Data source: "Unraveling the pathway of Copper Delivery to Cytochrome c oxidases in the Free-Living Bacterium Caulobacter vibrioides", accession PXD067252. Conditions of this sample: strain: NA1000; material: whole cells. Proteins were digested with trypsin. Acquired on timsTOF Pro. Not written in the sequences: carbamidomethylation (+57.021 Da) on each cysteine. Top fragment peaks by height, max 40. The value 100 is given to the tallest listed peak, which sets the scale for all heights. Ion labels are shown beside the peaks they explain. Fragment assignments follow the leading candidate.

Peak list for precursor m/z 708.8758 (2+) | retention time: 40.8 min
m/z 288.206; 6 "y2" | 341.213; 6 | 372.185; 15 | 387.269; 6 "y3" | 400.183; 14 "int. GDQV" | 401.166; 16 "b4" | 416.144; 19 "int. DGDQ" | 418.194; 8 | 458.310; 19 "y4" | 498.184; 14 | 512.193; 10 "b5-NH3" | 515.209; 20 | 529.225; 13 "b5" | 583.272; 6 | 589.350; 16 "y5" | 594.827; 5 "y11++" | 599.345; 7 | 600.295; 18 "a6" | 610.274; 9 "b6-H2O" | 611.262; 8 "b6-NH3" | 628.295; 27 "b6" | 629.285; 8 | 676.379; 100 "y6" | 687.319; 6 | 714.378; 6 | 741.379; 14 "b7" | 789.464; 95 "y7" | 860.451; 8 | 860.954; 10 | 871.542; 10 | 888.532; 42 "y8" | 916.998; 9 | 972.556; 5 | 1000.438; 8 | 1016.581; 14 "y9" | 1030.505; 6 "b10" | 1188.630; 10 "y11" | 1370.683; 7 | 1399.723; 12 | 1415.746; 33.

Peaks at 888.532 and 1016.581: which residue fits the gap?
The residue matching the gap of 128.049 is glutamine (Q), residue mass 128.059.

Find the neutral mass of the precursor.
First m/z − 1.00728, then × 2: 1415.737 Da.

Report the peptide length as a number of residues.
It contains 13 residues.

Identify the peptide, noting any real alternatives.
{"LDGDQVISMAVLR": 0.99}